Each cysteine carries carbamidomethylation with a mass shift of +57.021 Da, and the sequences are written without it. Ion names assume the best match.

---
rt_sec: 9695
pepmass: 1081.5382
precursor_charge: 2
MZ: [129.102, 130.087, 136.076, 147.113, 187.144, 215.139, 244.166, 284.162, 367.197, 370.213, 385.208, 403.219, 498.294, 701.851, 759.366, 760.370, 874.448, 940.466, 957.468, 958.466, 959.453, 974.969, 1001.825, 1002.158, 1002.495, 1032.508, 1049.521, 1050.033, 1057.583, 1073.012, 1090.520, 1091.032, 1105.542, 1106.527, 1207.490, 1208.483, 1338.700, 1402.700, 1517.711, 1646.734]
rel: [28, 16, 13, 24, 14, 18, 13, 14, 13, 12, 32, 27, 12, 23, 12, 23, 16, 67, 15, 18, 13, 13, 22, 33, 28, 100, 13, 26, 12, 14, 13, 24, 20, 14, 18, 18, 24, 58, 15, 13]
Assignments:
y1 +K: 147.113
y8: 958.466
y9 +F: 1105.542
y12 +PSI: 1402.700
y12²⁺: 701.851
y13 +D: 1517.711
y13²⁺: 759.366
b2 +IT: 215.139
b4 +ST: 403.219
b7 +IED: 760.370
y1-H2O: 129.102
y1-NH3: 130.087
y8-H2O: 940.466
y12-CH4SO: 1338.700
b3-H2O: 284.162
b4-H2O: 385.208
b5-H2O: 498.294
a2: 187.144
parent-NH3²⁺: 1073.012
Candidate sequences:
- ITSTIEDPSIFGHVEEM[Oxidation]LK (good)
Formula: C95H152N22O33S
Calculated mass: 2161.0613 Da
Precursor error: +0.3 ppm
Explained intensity: 51%
Protein: Acyl-CoA synthetase short-chain family member 3, mitochondrial (ACSS3, Q9H6R3)
Protein's organism: Homo sapiens
Residues the ladder does not order: I1-T2, S3-T4, I5-E6, P8-I10, G12-L18

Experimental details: Organism(s): Homo sapiens. Sample details: method: Q Exactive, LC-MS/MS. For digestion, trypsin was used. The data were collected using HCD fragmentation.